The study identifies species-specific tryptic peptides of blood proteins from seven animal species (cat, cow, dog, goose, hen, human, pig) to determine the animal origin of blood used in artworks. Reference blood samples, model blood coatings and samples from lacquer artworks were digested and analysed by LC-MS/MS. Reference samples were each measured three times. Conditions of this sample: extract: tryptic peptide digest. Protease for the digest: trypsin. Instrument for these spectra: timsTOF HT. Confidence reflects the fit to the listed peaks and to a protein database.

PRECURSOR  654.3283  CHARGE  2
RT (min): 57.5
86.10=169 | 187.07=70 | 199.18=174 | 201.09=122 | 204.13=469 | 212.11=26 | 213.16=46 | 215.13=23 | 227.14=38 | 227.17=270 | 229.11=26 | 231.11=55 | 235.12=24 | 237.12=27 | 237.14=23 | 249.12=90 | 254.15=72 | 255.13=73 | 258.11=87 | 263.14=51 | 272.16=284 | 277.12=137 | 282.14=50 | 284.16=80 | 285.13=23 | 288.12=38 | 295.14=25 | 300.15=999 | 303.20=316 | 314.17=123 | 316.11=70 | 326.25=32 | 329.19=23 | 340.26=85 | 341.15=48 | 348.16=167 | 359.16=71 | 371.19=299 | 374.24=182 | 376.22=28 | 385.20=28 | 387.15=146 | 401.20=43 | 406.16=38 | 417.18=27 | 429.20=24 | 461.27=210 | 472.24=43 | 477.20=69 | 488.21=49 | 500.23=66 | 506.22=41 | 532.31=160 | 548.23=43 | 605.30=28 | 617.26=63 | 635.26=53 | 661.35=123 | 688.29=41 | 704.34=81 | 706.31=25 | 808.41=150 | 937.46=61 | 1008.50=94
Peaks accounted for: 204.13 is y2 +GK | 303.20 is y3 +V | 374.24 is y4 +A | 461.27 is y5 +S | 532.31 is y6 +A | 661.35 is y7 +E | 808.41 is y8 +F | 937.46 is y9 +Q[Deamidated] | 1008.50 is y10 +A | 187.07 is b2 +DA | 300.15 is b3 +I | 371.19 is b4 +A | 500.23 is b5 +Q[Deamidated] | 282.14 is b3-H2O | 272.16 is a3 | 472.24 is a5 | 201.09 is int(AQ[Deamidated]) | 249.12 is int(Q[Deamidated]F-CO) | 277.12 is int(Q[Deamidated]F) | 288.12 is int(EAS) | 314.17 is int(IAQ[Deamidated]) | 348.16 is int(AQ[Deamidated]F) | 359.16 is int(EASA) | 406.16 is int(Q[Deamidated]FE) | 477.20 is int(AQ[Deamidated]FE) | 86.10 is immonium L/I
Hits:
1. DAIAQ[Deamidated]FEASAVGK, 99%
PTMs: deamidation on Q5 | Molecular formula: C57H90N14O21 | Mass error: +1.2 ppm | Cleavages seen: 10 of 12 | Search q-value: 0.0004 | Neutral mass: 1306.642 Da | Order not fixed by the main ion series: D1-A2, G12-K13